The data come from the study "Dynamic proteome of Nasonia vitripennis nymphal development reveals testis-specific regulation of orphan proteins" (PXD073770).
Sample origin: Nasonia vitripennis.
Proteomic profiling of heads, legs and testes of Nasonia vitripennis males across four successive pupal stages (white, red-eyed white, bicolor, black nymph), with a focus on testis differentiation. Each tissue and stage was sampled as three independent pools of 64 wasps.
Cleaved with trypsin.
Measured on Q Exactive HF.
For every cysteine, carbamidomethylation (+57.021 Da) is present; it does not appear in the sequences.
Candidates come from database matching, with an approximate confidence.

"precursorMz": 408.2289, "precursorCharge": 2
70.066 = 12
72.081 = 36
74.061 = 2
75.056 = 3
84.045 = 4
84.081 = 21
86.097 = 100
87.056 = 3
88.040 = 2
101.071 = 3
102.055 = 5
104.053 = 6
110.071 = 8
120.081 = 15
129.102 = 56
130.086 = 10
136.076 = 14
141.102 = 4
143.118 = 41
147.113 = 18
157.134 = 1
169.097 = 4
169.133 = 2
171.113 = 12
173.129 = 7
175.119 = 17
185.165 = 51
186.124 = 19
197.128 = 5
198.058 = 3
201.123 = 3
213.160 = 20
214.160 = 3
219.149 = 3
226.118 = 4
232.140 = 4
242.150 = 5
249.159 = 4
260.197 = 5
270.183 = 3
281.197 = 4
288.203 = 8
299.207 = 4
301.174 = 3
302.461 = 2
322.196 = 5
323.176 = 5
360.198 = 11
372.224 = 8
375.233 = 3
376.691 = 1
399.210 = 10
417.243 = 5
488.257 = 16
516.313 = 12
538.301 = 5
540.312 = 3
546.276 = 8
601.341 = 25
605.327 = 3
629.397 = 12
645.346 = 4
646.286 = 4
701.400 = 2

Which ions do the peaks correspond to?
175.12 [y1] | 399.21 [y3] | 546.28 [y4] | 645.35 [y5] | 323.18 [y5++] | 171.11 [b2] | 270.18 [b3] | 417.24 [b4] | 143.12 [a2] | 72.08 [imm V] | 86.10 [imm L/I] | 110.07 [imm H] | 120.08 [imm F]

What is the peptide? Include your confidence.
1. GIVFSHR	fairly high, 95%

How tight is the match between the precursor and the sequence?
Calc. m/z 408.2298, error -2.1 ppm.

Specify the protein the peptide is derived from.
Tryptophan--tRNA ligase, cytoplasmic (A0A7M7QWN6), residues 87 to 93.

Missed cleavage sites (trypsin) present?
Missed sites: 0.